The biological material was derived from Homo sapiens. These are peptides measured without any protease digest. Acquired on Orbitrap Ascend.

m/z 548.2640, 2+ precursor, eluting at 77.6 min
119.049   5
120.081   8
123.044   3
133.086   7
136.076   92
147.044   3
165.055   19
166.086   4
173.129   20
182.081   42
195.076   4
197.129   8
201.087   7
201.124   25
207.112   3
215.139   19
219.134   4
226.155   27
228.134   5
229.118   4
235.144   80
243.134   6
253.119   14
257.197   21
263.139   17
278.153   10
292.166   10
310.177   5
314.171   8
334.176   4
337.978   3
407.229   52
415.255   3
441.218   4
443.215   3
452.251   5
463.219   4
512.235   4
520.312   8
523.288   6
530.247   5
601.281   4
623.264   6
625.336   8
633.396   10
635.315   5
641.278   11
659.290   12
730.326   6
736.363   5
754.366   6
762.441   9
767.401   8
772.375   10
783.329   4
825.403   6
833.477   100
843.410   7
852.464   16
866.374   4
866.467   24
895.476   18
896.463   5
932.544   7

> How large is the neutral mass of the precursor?
Mass (neutral) 1094.513 Da, computed as (m/z − 1.00728) × 2.

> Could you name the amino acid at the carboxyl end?
Y = tyrosine.

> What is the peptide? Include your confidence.
EAIETDIAAY (prob. 0.99)

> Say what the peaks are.
182.081: y1+
253.119: y2+
201.087: b2+
314.171: b3+
443.215: b4+
659.290: b6+
772.375: b7+
843.410: b8+
641.278: b6-H2O+
754.366: b7-H2O+
825.403: b8-H2O+
136.076: imm Y
Probably mixed in: YVAEILPKY (2+, m/z 548.31): b2+ 263.139, y2+ 310.177, b3+ 334.176, y3+ 407.229, b4+ 463.219, y4+ 520.312, y5+ 633.396, y6+ 762.441, y7+ 833.477, y8+ 932.544